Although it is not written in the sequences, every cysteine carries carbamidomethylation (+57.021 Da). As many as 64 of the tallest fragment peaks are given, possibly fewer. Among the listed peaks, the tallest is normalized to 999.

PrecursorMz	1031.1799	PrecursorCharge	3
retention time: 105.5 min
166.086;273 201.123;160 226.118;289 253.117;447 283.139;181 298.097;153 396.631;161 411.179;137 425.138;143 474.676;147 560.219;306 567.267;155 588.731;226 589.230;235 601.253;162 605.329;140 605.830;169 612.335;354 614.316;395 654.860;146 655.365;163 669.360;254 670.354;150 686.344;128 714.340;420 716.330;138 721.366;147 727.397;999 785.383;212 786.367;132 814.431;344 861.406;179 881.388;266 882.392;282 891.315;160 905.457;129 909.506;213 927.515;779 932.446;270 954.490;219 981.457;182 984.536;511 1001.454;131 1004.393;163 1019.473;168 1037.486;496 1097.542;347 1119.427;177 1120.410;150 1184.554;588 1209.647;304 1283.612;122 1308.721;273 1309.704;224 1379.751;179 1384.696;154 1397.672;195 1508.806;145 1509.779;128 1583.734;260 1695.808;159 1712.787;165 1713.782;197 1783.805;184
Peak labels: y1 at 166.086, internal IS at 201.123, internal PQ at 226.118, y2 at 253.117, internal GPQ at 283.139, internal CH at 298.097, internal CHI at 411.179, b11++ at 605.329, b11++ iso1 at 605.830, b5 at 614.316, b12++ at 654.860, b12++ iso1 at 655.365, y6 at 721.366, b6 at 727.397, b7 at 814.431, y7 at 881.388, y7 iso1 at 882.392, b8-H2O at 909.506, b8 at 927.515, b18++ at 954.490, b9 at 984.536, y9-H2O at 1019.473, y9 at 1037.486, b21-NH3++ at 1097.542, y10 at 1184.554, b11 at 1209.647, y11 at 1283.612, b12 at 1308.721, b13 at 1379.751, b25++ at 1384.696, y12 at 1397.672, b14 at 1508.806, y14 at 1583.734, y15 at 1712.787, y15 iso1 at 1713.782, y16 at 1783.805
Proposed peptide: KEEQVISLGPQVAEGENVFGVCHIFASF (99%)
PTMs: only the fixed ones
Intensity explained: 65%
Bond coverage: 18 of 27
Organism: Homo sapiens
Precursor neutral mass: 3090.518 Da
Residues the ladder does not order: K1-V5, P10-Q11, G15-E16, G20-V21, H23-F25

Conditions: The specimen is from Homo sapiens. Conditions of this sample: strain: NB4; material: cells; medium: RPMI-1640; method: label-free nanoLC-MS/MS, Q Exactive, Top10 HCD. Fragmentation was carried out by HCD.